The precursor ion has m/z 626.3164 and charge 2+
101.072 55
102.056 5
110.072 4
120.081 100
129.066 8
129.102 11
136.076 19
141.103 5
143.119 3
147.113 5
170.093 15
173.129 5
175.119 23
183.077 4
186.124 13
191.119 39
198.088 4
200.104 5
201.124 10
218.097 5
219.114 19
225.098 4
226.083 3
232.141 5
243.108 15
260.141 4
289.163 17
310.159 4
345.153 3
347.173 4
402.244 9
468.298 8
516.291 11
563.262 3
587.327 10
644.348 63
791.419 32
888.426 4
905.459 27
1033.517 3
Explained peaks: 101.072 = imm Q; 120.081 = imm F; 129.066 = internal GA; 175.119 = y1; 191.119 = a2; 200.104 = internal AQ; 219.114 = b2; 232.141 = y2; 243.108 = internal QN; 289.163 = y3; 347.173 = b3; 402.244 = y4; 516.291 = y5; 587.327 = y6; 644.348 = y7; 791.419 = y8; 888.426 = y9-NH3; 905.459 = y9; 1033.517 = y10
Candidates, best first:
  FAQNFGANLGGR: 99%
PTMs: none
Theoretical neutral mass: 1250.6156 Da
Precursor error: +2.1 ppm
Matched intensity: 76%
Protein: Senescence domain-containing protein (SMACR_00747, A0A8S8ZV82)

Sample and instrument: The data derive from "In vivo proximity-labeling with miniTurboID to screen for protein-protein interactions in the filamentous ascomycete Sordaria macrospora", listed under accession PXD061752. The material is from Sordaria macrospora. Sample conditions: material: mycelium, biotin affinity-enriched proteins; medium: Biomalt maize medium. Protease for the digest: trypsin. The mass spectrometer used for acquisition was Q Exactive HF. Multiply charged fragments may be listed at their singly charged m/z, since the data were charge-deconvoluted.